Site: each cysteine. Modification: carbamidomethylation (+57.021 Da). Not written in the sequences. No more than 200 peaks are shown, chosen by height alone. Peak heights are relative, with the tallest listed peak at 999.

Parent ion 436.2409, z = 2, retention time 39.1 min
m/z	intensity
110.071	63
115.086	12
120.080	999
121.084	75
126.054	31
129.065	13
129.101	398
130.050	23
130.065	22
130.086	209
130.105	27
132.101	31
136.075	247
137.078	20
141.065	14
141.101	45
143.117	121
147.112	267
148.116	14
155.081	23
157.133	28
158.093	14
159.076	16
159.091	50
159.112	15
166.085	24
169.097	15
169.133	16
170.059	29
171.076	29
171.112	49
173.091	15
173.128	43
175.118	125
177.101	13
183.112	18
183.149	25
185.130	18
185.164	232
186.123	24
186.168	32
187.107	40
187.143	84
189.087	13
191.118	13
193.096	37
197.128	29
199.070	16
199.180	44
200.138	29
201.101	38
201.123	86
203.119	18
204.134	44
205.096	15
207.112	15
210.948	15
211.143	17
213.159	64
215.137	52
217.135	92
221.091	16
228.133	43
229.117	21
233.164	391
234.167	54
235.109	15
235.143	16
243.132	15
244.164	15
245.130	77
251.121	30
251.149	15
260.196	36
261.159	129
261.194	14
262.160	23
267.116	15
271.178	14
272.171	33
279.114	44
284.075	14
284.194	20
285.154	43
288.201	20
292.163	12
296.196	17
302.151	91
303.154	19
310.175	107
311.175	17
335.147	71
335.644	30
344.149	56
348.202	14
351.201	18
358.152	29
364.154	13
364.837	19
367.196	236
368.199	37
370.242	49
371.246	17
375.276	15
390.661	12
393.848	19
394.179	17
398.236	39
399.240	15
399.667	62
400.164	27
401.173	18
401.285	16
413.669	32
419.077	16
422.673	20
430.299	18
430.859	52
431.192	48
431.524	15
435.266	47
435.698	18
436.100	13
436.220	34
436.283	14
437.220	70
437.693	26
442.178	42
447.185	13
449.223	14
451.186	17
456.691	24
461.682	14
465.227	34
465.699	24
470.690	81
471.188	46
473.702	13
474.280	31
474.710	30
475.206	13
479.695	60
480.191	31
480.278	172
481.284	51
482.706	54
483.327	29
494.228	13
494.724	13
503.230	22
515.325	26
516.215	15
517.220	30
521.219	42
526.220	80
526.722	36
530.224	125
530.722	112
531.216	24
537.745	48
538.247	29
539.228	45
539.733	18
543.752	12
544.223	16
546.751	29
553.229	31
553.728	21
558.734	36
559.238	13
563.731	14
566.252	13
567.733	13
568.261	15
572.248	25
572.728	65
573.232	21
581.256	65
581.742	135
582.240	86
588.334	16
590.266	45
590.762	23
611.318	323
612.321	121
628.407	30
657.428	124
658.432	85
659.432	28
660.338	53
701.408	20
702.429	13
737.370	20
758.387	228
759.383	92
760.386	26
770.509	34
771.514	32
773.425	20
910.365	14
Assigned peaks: 120.08 imm(F), 121.08 imm(F) iso1, 129.10 y1-H2O, 130.09 y1-NH3, 136.08 imm(Y), 137.08 imm(Y) iso1, 147.11 y1, 148.12 y1 iso1, 186.12 y2-H2O, 187.11 y2-NH3, 193.10 internal YG-CO, 204.13 y2, 217.14 internal MI-CO, 221.09 internal YG, 233.16 a2, 234.17 a2 iso1, 245.13 internal MI, 251.12 internal FM-CO, 261.16 b2, 262.16 b2 iso1, 279.11 internal FM, 367.20 y3, 368.20 y3 iso1, 480.28 y4, 481.28 y4 iso1, 611.32 y5, 612.32 y5 iso1, 758.39 y6
ID: LFMIYGK
Confidence in the match: 55%
Other contenders: LFMLGYK - 35%
Different peptides fit this precursor.
Observed mass: 870.467 Da

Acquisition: The sample: organism: human gut metagenome; material: feces (ex vivo cultured gut microbiota). Proteins were digested with trypsin. Precursors were fragmented using HCD; instrument: Orbitrap Exploris 480.